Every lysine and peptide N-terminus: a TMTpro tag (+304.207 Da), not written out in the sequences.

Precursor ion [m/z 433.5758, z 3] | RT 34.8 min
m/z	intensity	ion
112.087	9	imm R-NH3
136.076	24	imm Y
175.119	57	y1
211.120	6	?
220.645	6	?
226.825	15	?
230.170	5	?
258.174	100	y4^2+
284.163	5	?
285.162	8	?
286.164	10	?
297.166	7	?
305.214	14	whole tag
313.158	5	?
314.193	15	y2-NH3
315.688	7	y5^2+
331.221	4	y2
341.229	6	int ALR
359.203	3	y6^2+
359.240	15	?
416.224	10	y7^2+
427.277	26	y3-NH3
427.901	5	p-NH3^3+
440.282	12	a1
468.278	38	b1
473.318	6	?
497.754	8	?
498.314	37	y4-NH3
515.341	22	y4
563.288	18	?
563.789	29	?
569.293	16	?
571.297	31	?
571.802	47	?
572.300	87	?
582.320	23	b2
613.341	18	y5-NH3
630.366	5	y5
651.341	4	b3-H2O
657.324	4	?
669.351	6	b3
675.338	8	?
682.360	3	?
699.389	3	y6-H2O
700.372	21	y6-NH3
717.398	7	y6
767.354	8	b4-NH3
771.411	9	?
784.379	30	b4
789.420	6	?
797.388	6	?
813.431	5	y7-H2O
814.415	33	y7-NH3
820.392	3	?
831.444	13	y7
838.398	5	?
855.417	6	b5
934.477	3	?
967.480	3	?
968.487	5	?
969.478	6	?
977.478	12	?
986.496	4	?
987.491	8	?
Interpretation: YNSDALRR, almost certain
Mods: only the fixed ones | Molecular formula: C49[13C]7H92N16[15N]2O17 | Error: -0.6 ppm | Observed mass: 1297.706 Da | Residues whose order the peaks leave open: none

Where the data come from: Peptides were generated by digestion with trypsin. Instrument: Orbitrap Fusion Lumos.